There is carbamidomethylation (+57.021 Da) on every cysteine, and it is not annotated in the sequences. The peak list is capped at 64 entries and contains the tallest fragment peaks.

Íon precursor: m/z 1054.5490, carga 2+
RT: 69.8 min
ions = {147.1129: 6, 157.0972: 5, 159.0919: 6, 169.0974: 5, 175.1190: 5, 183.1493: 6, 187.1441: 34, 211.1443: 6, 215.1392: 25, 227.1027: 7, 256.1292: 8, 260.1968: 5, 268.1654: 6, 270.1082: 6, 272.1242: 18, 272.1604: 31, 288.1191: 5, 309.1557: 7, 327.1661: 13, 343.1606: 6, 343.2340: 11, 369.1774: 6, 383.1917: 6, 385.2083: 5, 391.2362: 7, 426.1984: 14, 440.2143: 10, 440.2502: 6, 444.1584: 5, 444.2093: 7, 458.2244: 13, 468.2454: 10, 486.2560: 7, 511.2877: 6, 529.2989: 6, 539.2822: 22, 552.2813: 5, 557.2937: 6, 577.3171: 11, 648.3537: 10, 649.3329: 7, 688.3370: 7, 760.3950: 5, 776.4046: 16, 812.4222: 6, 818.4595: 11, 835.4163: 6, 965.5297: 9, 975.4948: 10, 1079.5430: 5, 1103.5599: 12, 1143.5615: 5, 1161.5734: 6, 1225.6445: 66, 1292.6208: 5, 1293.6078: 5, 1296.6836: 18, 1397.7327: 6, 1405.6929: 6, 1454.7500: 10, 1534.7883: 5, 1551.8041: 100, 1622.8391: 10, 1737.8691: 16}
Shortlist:
* TIGVDAPGTAPYFGLAWMLK - 99%
Calculated mass: 2107.0812 Da; Precursor mass error: +1.0 ppm; Explained intensity: 73%; Cleavages seen: 16 of 19; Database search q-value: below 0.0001; Protein match: ABC transporter permease (H16_A3022, Q0K7C4); Position in protein: 133-152; Observed mass: 2107.083 Da
Peak labels:
147.1129 → y(1)
260.1968 → y(2)
391.2362 → y(3)
577.3171 → y(4)
648.3537 → y(5)
818.4595 → y(7)
965.5297 → y(8)
1225.6445 → y(10)
1296.6836 → y(11)
1397.7327 → y(12)
1454.7500 → y(13)
1551.8041 → y(14)
776.4046 → y(14)^2
1622.8391 → y(15)
1737.8691 → y(16)
215.1392 → b(2)
272.1604 → b(3)
486.2560 → b(5)
557.2937 → b(6)
812.4222 → b(9)
1143.5615 → b(12)
1534.7883 → y(14)-NH3
468.2454 → b(5)-H2O
539.2822 → b(6)-H2O
187.1441 → a(2)
529.2989 → a(6)
157.0972 → int. GV
169.0974 → int. AP
256.1292 → int. PGT
272.1242 → int. GVD
327.1661 → int. APGT
343.1606 → int. GVDA
383.1917 → int. VDAP
385.2083 → int. IGVD
649.3329 → int. PYFGLA
159.0919 → imm. W

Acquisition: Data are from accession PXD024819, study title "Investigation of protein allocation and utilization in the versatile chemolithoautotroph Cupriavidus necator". Organism(s): Cupriavidus necator H16. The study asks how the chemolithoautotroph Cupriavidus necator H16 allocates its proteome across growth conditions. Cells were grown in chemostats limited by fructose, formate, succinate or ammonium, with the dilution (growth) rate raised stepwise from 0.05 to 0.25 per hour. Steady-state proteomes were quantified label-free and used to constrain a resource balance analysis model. Experimental condition: strain: H16 (DSM 428); genome: GCA_000009285.2; material: whole cells; setting: chemostat steady state; medium: minimal medium, ammonium limitation (fructose carbon source); dilution rate: 0.20 per hour. Digested with trypsin. MS/MS on Q Exactive HF, fragmentation by HCD.